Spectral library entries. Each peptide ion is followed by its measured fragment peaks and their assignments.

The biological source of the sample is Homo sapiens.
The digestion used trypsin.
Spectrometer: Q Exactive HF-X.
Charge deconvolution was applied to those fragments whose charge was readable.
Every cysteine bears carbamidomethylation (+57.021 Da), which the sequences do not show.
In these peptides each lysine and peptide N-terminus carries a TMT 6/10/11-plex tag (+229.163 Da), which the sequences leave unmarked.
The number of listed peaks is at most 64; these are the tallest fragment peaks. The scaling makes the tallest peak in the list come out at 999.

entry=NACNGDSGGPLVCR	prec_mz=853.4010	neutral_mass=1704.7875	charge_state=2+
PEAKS
102.245 11
112.087 28 <R-NH3 immonium>
114.703 10
115.424 15
138.055 49
158.186 15
159.921 12
164.212 11
165.105 10
165.598 12
168.066 14
171.112 11
175.119 117 <y1>
176.160 12
180.494 11
211.144 12
213.532 318
230.170 106 <whole tag>
293.934 11
316.218 24 <a1>
318.123 48 <y2-NH3>
335.150 31 <y2>
344.212 113 <b1>
387.255 57 <a2>
402.401 18
402.427 27
415.251 55 <b2>
434.219 20 <y3>
462.168 12
532.230 20
541.904 12
575.280 33 <b3>
580.254 12
644.357 23 <y5>
759.403 14
812.006 19
812.916 12
825.376 11
844.897 26 <p-NH3++>
845.375 58
845.438 121 <y8>
846.432 198
861.372 48 <b6>
862.374 52 <b6 13C>
1045.431 14 <b9-NH3>
1062.447 127 <b9>
1115.488 13
1273.592 18
1292.553 23
1363.584 54
1477.629 14
1531.646 32
1534.657 29
1548.661 197
1551.673 150
1706.796 999
END
Conf.: 99%

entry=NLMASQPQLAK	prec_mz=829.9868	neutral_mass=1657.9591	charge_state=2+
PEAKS
101.071 34 <Q immonium>
110.071 102
136.076 93
173.149 47
175.119 67
176.159 34
186.153 43
188.160 30
213.087 30
213.168 201
213.177 36
226.119 114 <int QP>
229.166 26
230.170 813 <whole tag>
248.180 33
273.212 28
316.218 54 <a1>
339.202 48 <int PQL>
343.254 31
344.212 349 <b1>
375.141 116
376.275 471 <y1>
392.167 69
410.240 31 <int PQLA>
420.162 67
429.302 191 <a2>
447.312 270 <y2>
457.298 359 <b2>
473.328 110
505.318 49
523.343 46
560.396 149 <y3>
588.338 397 <b3>
618.401 71
627.380 30
631.385 36
659.376 291 <b4>
707.346 29
728.395 66 <b5-H2O>
731.485 82
746.407 211 <b5>
759.398 30
759.445 30
763.433 127
785.509 767 <y5>
846.470 37 <a6>
847.472 54
856.454 138 <b6-H2O>
874.466 182 <b6>
875.469 218
896.539 50 <y6-NH3>
1000.597 101 <y7>
1056.683 30
1071.642 97 <y8>
1099.579 58 <b8>
1127.514 26
1187.720 29
1203.676 82
1213.662 48
1316.765 26
1501.840 179
1504.844 152
1642.938 119
1659.966 999
END
Conf.: 99%

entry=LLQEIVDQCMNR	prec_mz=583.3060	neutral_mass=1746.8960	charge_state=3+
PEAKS
101.071 98 <Q immonium>
102.055 126 <E immonium>
104.053 24 <M immonium>
110.071 77
112.087 18 <R-NH3 immonium>
120.081 36
133.043 34 <C(cam) immonium>
133.061 29
136.076 61
158.092 36 <y1-NH3>
159.092 23
175.119 159 <y1>
185.165 22
197.128 43
215.103 27 <int VD>
215.139 21
216.080 21
229.154 38
230.170 204 <whole tag>
240.098 16
241.082 80
244.093 51 <int DQ>
248.181 16
255.109 28
264.083 23 <int CM-CO>
272.070 32
272.135 75 <y2-NH3>
289.162 70 <y2>
292.078 22 <int CM>
313.114 28
315.259 71 <a1>
343.254 253 <b1>
376.275 47
386.149 20
404.123 38 <int DQC>
420.202 93 <y3>
428.343 37 <a2>
452.265 15
456.338 419 <b2>
473.365 117
489.359 16
556.402 41 <a3>
563.205 33 <y4-NH3>
580.233 145 <y4>
630.364 16
669.448 15
677.372 16
685.445 219 <a4>
690.279 17
691.263 123 <y5-NH3>
692.382 20
696.412 23 <b4-NH3>
708.291 300 <y5>
713.440 999 <b4>
760.407 19
798.527 38 <a5>
806.293 39 <y6-NH3>
823.318 375 <y6>
826.524 142 <b5>
830.445 24
922.386 288 <y7>
1035.472 32 <y8>
1066.584 27
1165.565 41
END
Conf.: 99%